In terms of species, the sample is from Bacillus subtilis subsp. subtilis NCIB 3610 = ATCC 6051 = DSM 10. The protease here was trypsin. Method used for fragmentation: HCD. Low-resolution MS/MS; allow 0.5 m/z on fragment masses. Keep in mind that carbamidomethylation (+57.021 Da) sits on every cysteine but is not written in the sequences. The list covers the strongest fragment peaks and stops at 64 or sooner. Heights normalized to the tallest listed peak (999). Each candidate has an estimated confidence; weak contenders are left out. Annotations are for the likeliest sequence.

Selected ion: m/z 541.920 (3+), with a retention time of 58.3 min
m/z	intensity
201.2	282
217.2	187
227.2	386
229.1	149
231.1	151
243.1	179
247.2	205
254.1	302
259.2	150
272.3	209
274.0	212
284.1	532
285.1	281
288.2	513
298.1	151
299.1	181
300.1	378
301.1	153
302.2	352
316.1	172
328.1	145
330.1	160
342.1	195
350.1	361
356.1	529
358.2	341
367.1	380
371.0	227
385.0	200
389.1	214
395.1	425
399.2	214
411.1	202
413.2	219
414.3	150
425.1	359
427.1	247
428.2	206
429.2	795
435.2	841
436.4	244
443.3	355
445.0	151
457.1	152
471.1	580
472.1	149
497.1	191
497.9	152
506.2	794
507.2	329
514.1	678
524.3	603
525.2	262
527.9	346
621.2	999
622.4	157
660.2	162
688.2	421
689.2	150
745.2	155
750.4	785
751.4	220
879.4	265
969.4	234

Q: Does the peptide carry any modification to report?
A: No, none.

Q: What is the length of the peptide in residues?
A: Peptide length = 13 residues.

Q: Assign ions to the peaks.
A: 288.2 is y2, 435.2 is y3, 506.2 is y4, 621.2 is y5, 750.4 is y6, 879.4 is y7, 745.2 is b6, 507.2 is y4 isotope, 622.4 is y5 isotope, 751.4 is y6 isotope

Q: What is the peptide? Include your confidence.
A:
  GLWDSWEEDAFIR (99%)

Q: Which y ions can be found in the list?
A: y2, y3, y4, y5, y6 and y7.

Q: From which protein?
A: N-acetyl-S-(2-succino)cysteine monooxygenase (scmK, P54950), residues 162 to 174.